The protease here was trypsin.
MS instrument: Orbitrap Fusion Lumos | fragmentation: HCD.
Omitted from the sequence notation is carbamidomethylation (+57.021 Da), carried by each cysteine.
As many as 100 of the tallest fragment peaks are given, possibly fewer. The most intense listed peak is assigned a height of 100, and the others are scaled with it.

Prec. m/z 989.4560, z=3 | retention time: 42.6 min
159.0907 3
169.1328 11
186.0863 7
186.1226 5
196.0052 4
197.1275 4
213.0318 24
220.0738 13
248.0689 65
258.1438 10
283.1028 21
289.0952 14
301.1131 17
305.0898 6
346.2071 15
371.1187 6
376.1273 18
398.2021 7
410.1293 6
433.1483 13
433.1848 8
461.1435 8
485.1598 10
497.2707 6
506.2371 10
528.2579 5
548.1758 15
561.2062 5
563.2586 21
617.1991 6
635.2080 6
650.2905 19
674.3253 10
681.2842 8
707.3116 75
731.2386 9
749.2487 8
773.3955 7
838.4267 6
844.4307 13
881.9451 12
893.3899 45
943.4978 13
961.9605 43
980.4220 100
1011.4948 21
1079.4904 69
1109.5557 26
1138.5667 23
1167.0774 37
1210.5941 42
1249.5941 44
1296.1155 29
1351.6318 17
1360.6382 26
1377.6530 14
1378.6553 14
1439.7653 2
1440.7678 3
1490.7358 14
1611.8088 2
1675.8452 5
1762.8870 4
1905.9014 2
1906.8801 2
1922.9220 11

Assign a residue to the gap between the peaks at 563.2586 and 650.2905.
Observed 87.0319, residue mass 87.0320, matched to serine (S).

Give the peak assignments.
y3	346.21
y4	506.24
y5	563.26
y6	650.29
y7	707.31
y8	893.39
y9	980.42
y10	1079.49
y12	1249.59
y13	1377.65
y14	1490.74
y16	1675.85
y16++	838.43
y17	1762.89
y17++	881.95
y18	1922.92
y18++	961.96
y19++	1011.49
y21++	1109.56
y26++	1296.12
b2	248.07
b3	376.13
b4	433.15
b5	548.18
b6	635.21
b8	749.25
y2-NH3	258.14
y13-NH3	1360.64
y18-NH3	1905.90
y27-NH3++	1351.63
b6-H2O	617.20
b8-H2O	731.24
a2	220.07
internal PV-CO	169.13
internal QG	186.09
internal GK	186.12
internal PV	197.13
internal CQ	289.10
internal QGD	301.11
internal CSG	305.09
internal CSGK	433.18
internal CQGD	461.14
W immonium	159.09
y13 isotope	1378.66

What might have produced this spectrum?
SCQGDSGGPVVCSGKLQGIVSWGSGCAQK (confidence 0.99)

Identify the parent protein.
Serine protease 1 (PRSS1, P00760, Bos taurus), residues 195 to 223.

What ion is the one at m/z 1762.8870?
m/z 1762.8870 represents y17, namely the last 17 residues (SGKLQGIVSWGSGCAQK), charge 1+.

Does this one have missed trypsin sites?
Yes: after K15 (1 in all).

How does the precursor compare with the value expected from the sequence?
Calculated m/z 989.4566 implies an error of -0.6 ppm.